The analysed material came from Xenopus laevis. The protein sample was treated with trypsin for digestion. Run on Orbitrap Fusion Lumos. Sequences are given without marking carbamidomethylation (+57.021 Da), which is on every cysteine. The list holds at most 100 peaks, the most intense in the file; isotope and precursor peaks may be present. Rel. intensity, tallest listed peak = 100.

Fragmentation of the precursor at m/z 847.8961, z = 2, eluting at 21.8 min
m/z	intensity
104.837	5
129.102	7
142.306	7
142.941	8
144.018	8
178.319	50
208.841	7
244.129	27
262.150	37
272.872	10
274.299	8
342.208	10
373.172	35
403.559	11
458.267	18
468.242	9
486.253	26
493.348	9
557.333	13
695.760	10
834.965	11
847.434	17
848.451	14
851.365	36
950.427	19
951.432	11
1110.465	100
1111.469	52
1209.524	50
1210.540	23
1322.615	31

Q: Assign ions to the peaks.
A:
ion	m/z
y9	1110.465
y9 isotope	1111.469
y10	1209.524
y2	262.150
y7	851.365
b4	373.172
y11	1322.615
b3	244.129
b5	486.253
y8	950.427
y8 isotope	951.432
b5-H2O	468.242

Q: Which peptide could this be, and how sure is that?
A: SGVELVCVNCVTDSR, 99%

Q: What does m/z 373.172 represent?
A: Identity of m/z 373.172: b4 - the first 4 residues (SGVE), charge 1+.